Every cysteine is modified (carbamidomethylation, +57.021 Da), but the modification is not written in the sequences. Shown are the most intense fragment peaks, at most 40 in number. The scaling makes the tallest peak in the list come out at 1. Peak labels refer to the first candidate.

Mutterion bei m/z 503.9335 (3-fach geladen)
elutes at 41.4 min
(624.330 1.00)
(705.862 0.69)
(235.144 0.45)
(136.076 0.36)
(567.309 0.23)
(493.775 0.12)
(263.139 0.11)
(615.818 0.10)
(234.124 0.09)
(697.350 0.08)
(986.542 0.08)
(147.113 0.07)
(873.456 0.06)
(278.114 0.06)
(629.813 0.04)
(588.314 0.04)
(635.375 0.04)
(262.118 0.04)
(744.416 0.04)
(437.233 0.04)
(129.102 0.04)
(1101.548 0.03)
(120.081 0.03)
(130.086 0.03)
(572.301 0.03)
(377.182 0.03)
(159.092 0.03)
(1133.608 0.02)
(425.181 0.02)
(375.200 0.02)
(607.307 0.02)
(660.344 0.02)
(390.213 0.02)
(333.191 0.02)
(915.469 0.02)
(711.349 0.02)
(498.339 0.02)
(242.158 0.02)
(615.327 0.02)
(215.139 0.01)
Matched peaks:
- 147.113: y1 +K
- 333.191: y2 +W
- 390.213: y3 +G
- 588.314: y5 +PT
- 744.416: y6 +R
- 873.456: y7 +E
- 437.233: y7 2+
- 986.542: y8 +L
- 493.775: y8 2+
- 1133.608: y9 +F
- 567.309: y9 2+
- 624.330: y10 2+ +N
- 705.862: y11 2+ +Y
- 263.139: b2 +VY
- 377.182: b3 +N
- 129.102: y1-H2O
- 130.086: y1-NH3
- 615.327: y10-H2O 2+
- 615.818: y10-NH3 2+
- 697.350: y11-NH3 2+
- 235.144: a2
- 234.124: internal NF-CO
- 262.118: internal NF
- 278.114: internal YN
- 375.200: internal NFL
- 425.181: internal YNF
- 120.081: imm(F)
- 136.076: imm(Y)
- 159.092: imm(W)
Proposed sequence: VYNFLERPTGWK
Estimated confidence: almost certain, 99%
Calculated mass: 1508.7776 Da
Error: +0.7 ppm
Matched intensity: 94%
Bonds covered: 10 of 11
Neutral mass: 1508.779 Da
Order taken from the database: P8-T9

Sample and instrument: Method used for fragmentation: HCD. No biological sample was used; the peptides were synthesised.